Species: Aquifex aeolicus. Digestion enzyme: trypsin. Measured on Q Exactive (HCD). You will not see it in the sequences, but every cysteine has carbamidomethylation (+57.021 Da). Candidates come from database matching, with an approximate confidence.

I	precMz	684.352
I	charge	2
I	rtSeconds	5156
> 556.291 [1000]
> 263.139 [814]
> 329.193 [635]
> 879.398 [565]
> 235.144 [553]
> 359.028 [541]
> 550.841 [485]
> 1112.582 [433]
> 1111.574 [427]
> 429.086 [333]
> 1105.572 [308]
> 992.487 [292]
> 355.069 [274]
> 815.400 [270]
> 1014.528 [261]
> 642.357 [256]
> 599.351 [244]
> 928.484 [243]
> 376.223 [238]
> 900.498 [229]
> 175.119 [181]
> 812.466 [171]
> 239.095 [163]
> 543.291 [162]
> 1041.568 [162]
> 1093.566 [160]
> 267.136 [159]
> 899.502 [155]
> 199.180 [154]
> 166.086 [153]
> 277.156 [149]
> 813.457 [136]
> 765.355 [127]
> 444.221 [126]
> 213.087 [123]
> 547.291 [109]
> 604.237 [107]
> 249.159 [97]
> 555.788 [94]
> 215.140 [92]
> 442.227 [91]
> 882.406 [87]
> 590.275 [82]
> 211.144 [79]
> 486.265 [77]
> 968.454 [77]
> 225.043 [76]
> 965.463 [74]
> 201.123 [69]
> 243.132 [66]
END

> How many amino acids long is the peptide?
The peptide has 11 residues.

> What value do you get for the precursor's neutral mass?
Using (m/z − 1.00728) × 2, the mass is 1366.689 Da.

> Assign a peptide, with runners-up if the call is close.
VYLINNEM(ox)VTR
Estimated confidence: very strong

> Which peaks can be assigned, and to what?
y1 175.119, a2 235.144, b2 263.139, b3 376.223, y6 765.355, y7-CH4SO 815.400, y7 879.398, y8-CH4SO 928.484, y8 992.487, y9-CH4SO 1041.568, y9 1105.572
Likely co-fragmented peptide: AAIPNSGIVVDGPR (2+, m/z 683.38): y3 329.193, y4 444.221, y5 543.291, y6 642.357, y8 812.466